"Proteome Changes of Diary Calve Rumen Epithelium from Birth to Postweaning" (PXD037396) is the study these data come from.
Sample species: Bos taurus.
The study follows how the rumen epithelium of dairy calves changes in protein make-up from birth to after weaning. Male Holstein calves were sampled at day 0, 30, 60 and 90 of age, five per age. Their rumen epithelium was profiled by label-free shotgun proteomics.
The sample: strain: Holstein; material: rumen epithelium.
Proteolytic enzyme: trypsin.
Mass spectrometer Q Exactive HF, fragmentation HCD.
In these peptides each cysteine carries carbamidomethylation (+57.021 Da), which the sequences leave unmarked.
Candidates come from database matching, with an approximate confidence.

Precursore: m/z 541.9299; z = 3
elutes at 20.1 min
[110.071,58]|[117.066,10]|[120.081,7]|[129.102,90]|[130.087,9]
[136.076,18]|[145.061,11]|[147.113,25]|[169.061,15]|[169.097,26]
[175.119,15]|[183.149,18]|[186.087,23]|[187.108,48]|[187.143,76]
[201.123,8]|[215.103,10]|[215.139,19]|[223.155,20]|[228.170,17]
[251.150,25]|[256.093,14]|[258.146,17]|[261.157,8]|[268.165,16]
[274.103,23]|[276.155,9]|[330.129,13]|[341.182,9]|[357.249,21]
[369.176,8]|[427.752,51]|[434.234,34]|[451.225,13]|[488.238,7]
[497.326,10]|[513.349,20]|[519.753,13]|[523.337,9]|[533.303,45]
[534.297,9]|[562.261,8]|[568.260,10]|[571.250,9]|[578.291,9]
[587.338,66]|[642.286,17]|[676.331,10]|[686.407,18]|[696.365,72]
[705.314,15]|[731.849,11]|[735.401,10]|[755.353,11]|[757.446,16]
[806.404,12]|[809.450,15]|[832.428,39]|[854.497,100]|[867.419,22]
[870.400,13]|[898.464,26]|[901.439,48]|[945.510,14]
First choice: GSQEALHPVHYEEK
Certainty: high, 99%
Monoisotopic mass: 1622.7689 Da | Precursor mass error: -0.6 ppm | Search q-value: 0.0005 | Precursor neutral mass: 1622.768 Da | Termini: one end was not made by the enzyme
Interpreted peaks:
110.071	Imm-H
117.066	a2
129.102	y1-H2O
130.087	y1-NH3
136.076	Imm-Y
145.061	b2
147.113	y1
256.093	b3-NH3
258.146	y2-H2O
276.155	y2
451.225	y7^2
519.753	y8^2
568.260	y4
676.331	y11^2
705.314	y5
731.849	y12-NH3^2
901.439	y7